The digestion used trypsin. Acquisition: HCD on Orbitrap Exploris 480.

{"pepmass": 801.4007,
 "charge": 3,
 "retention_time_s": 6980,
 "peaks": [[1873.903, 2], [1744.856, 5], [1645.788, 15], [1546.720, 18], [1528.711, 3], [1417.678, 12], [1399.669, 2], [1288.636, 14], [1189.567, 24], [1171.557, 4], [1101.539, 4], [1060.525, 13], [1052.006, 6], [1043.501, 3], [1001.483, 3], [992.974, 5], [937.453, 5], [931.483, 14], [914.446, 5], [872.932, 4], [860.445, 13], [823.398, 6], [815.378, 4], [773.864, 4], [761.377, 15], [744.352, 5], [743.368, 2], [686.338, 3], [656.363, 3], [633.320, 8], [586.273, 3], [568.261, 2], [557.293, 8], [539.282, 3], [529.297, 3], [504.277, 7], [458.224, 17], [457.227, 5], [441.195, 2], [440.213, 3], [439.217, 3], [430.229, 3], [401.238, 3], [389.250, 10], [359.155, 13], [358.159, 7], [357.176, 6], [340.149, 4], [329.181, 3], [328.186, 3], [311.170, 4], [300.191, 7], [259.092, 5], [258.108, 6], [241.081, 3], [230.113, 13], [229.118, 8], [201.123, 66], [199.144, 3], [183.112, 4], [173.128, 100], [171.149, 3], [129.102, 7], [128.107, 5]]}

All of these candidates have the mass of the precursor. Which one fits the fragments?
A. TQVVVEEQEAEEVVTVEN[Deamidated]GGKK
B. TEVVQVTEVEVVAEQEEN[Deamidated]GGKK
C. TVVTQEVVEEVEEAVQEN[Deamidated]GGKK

It's C: TVVTQEVVEEVEEAVQEN[Deamidated]GGKK. Ion matches (b and y): 6 for A, 10 for B and 25 for C.

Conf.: very high, 99%
Ions assigned: 389.250 y4, 504.277 y5, 633.320 y6, 761.377 y7, 860.445 y8, 931.483 y9, 1060.525 y10, 1189.567 y11, 1288.636 y12, 1417.678 y13, 1546.720 y14, 773.864 y14++, 1645.788 y15, 823.398 y15++, 1744.856 y16, 872.932 y16++, 1873.903 y17, 937.453 y17++, 1001.483 y18++, 1052.006 y19++, 1101.539 y20++, 201.123 b2, 300.191 b3, 401.238 b4, 529.297 b5, 129.102 y1-H2O, 743.368 y7-H2O, 744.352 y7-NH3, 1043.501 y10-NH3, 1171.557 y11-H2O, 1399.669 y13-H2O, 1528.711 y14-H2O, 992.974 y18-NH3++, 183.112 b2-H2O, 173.128 a2, 171.149 int. VV-CO, 199.144 int. VV, 229.118 int. EV, 230.113 int. TQ, 241.081 int. EE-H2O, 258.108 int. QE, 259.092 int. EE, 311.170 int. VTQ-H2O, 328.186 int. EVV, 329.181 int. VTQ, 340.149 int. VEE-H2O, 357.176 int. QEV, 358.159 int. VEE, 359.155 int. TQE, 457.227 int. EVVE, 458.224 int. VTQE